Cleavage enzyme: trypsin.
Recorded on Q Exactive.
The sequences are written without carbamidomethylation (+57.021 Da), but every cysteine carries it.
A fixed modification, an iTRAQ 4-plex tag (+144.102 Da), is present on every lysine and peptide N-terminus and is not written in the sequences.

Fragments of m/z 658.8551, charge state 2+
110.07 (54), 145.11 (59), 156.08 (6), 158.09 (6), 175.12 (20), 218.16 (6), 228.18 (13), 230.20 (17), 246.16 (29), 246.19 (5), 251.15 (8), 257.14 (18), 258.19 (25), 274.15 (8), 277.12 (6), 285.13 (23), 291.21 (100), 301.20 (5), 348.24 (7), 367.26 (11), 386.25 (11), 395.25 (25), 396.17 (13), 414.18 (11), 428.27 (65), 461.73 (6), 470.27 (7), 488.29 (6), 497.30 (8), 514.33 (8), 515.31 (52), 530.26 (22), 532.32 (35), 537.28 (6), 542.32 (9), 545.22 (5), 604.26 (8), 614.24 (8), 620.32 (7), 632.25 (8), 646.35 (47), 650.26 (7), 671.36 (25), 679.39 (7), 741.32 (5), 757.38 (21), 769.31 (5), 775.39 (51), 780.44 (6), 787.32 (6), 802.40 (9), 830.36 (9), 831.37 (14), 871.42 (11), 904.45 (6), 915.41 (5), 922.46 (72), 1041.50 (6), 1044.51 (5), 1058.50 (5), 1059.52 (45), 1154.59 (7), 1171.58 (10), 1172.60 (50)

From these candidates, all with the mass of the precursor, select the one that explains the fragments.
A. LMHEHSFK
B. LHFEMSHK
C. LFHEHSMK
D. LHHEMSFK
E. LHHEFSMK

B, that is, LHFEMSHK. Match counts for b and y ions: 4 for A, 14 for B, 8 for C, 7 for D and 7 for E.

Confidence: near certain, 99%
Identified fragments:
  291.21 y(1)
  428.27 y(2)
  515.31 y(3)
  646.35 y(4)
  775.39 y(5)
  922.46 y(6)
  461.73 y(6)^2+
  1059.52 y(7)
  530.26 y(7)^2+
  258.19 b(1)
  395.25 b(2)
  542.32 b(3)
  671.36 b(4)
  802.40 b(5)
  497.30 y(3)-H2O
  757.38 y(5)-H2O
  904.45 y(6)-H2O
  1041.50 y(7)-H2O
  871.42 b(6)-H2O
  230.20 a(1)
  367.26 a(2)
  514.33 a(3)
  257.14 int HF-CO
  277.12 int FE
  285.13 int HF
  396.17 int HFE-H2O
  414.18 int HFE
  545.22 int HFEM
  110.07 Imm-H
  145.11 cleaved tag